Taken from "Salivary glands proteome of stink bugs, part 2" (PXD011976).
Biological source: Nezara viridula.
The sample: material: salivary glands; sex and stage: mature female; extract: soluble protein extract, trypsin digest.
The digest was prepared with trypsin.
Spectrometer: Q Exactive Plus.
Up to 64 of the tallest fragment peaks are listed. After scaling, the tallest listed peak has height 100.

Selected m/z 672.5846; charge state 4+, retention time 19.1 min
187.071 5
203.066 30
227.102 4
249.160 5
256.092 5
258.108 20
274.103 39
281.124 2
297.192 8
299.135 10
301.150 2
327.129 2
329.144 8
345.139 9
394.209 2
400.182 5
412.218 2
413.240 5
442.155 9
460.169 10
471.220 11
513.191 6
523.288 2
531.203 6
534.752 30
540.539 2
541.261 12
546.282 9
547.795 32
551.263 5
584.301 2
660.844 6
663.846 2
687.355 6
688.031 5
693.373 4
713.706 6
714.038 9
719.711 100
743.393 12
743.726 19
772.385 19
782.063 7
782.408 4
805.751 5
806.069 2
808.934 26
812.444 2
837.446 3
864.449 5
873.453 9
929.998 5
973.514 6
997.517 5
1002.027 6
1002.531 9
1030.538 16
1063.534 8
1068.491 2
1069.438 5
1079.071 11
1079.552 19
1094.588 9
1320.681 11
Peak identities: 546.282 y5, 772.385 y7 +PE, 997.517 y9 +PK, 1094.588 y10 +P, 547.795 y10²⁺, 1320.681 y12 +PE, 660.844 y12²⁺, 808.934 y15²⁺ +PAK, 873.453 y16²⁺ +E, 929.998 y17²⁺ +I, 973.514 y18²⁺ +S, 1002.027 y19²⁺ +G, 1030.538 y20²⁺ +G, 687.355 y20³⁺, 1079.071 y21²⁺ +P, 719.711 y21³⁺, 743.393 y22³⁺ +A, 203.066 b2 +SD, 274.103 b3 +A, 345.139 b4 +A, 460.169 b5 +D, 531.203 b6 +A, 864.449 y16-H2O²⁺, 256.092 b3-H2O, 327.129 b4-H2O, 442.155 b5-H2O, 513.191 b6-H2O, 187.071 int DA, 227.102 int EP, 258.108 int DAA, 297.192 int PAK, 299.135 int PGGS, 329.144 int AADA, 400.182 int PSSQ, 412.218 int PGGSI, 523.288 int PAKPE, 541.261 int PGGSIE, 743.726 y22³⁺ 13C, 1002.531 y19²⁺ 13C
Best hit: SDAADAPGGSIEPAKPEPPKPEPSSQK
Est. probability: 0.99
Mods: none; Formula: C115H183N31O43; Intensity explained: 77%; Cleavages seen: 16 of 26; Measured neutral mass: 2686.309 Da; Order not fixed by the main ion series: S1-D2, P13-K15, P16-E17, P19-K20, P21-E22, P23-K27